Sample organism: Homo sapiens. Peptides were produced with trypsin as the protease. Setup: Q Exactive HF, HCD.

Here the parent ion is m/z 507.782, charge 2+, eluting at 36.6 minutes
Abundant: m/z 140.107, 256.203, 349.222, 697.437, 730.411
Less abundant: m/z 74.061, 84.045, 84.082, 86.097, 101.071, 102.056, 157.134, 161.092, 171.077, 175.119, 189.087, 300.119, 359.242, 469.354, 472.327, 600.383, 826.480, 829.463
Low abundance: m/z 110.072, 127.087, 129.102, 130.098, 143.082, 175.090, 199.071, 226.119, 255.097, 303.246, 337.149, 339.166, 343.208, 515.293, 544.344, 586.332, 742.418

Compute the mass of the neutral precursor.
1013.549 Da, found by subtracting 1.00728 from the m/z and multiplying the difference by 2.

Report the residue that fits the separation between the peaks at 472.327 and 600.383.
The difference is 128.056, which corresponds to glutamine (Q), residue mass 128.059.

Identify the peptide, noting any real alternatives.
TSEPQLK[Propionyl]R [highly likely, 90%]

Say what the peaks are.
{"a1": 74.061, "imm. E-H2O": 84.045, "imm. L/I": 86.097, "imm. Q": 101.071, "imm. E": 102.056, "a2": 161.092, "b2-H2O": 171.077, "y1": 175.119, "b2": 189.087, "int(PQ)": 226.119, "b3-H2O": 300.119, "y5^2+": 349.222, "y2": 359.242, "y3": 472.327, "y4": 600.383, "y5": 697.437, "y6": 826.480}

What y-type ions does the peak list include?
y1, y2, y3, y4, y5 and y6.

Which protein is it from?
Uncharacterized protein C11orf98 (C11orf98, E9PRG8), residues 97 to 104.

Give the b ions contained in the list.
b2.

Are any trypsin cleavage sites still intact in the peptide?
It has none.